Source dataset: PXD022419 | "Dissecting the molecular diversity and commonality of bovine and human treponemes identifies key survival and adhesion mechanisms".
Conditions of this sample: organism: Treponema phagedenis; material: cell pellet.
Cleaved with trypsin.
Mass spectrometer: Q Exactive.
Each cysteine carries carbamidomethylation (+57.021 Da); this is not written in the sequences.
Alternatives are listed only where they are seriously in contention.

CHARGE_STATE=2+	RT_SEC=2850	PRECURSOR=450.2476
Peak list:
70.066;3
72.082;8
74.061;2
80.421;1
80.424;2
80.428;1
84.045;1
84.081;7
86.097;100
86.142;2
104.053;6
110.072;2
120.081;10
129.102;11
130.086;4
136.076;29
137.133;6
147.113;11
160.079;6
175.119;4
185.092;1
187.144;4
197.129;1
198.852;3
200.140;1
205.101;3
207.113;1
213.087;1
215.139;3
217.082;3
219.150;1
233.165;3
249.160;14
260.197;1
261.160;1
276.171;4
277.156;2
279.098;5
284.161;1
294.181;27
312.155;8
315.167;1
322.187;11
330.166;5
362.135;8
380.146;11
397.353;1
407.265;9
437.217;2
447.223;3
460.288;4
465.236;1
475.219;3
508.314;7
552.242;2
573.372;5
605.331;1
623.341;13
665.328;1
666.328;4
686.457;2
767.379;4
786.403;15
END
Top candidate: IYDTIFK
Estimated confidence: 0.99
Chemical formula: C44H66N8O12; Mass error: +0.7 ppm; Explained intensity: 77%; Bonds covered: 6 of 6; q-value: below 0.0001; Source protein: YmdB family metallophosphoesterase (FUT82_07100, A0A0B7GTM3); Residues: 142-148; Neutral mass: 898.481 Da
Matched peaks: 74.06 imm(T) | 84.08 imm(K-NH3) | 86.10 imm(L/I) | 120.08 imm(F) | 129.10 y1-H2O | 130.09 y1-NH3 | 136.08 imm(Y) | 147.11 y1 | 187.14 int TI-CO | 197.13 int TI-H2O | 215.14 int TI | 217.08 int DT | 233.17 int IF-CO | 249.16 a2 | 261.16 int IF | 276.17 y2-H2O | 277.16 b2 | 279.10 int YD | 294.18 y2 | 312.16 int DTI-H2O | 330.17 int DTI | 362.14 int YDT-H2O | 380.15 int YDT | 407.27 y3 | 475.22 b4-H2O | 508.31 y4 | 605.33 y5-H2O | 623.34 y5 | 786.40 y6